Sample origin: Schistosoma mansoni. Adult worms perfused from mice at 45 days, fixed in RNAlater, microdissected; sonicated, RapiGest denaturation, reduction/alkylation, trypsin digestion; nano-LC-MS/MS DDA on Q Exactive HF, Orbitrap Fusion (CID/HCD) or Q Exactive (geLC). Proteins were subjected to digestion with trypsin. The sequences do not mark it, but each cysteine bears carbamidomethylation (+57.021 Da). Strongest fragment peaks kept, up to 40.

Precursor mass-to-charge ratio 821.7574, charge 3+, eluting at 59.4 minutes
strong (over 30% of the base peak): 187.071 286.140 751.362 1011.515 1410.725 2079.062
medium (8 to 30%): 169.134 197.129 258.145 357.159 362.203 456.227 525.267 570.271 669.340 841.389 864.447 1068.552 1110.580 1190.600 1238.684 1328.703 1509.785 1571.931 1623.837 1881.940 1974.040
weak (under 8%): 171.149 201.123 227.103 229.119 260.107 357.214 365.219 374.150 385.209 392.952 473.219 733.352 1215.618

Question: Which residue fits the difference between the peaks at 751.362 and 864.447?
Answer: gap=113.085; residue=leucine or isoleucine (L/I); residue mass=113.084

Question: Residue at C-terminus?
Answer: The residue is lysine (K).

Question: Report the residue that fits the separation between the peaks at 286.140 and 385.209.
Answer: They sit 99.069 apart, and that matches valine (V) (residue mass 99.068).

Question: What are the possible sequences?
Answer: GEVVPVCVNVGDKVFLPEYGGTK (confidence 99%)

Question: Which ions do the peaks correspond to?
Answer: y7 = 751.36; b3 = 286.14; b2 = 187.07; y19 = 2079.06; y13 = 1410.73; y9 = 1011.52; y8 = 864.45; internal-PVC = 357.16; y5 = 525.27; internal-PVCVNV = 669.34; internal-VP-CO = 169.13; a3 = 258.15; y4 = 362.20; y15 = 1623.84; internal-VP = 197.13; y14 = 1509.79; internal-PVCVN = 570.27; internal-VPVC = 456.23; y11 = 1238.68; y7-H2O = 733.35; internal-CVN = 374.15; internal-EV-CO = 201.12; internal-VCVN = 473.22; internal-EV = 229.12; a4 = 357.21; internal-PE = 227.10; b4 = 385.21; internal-VC = 260.11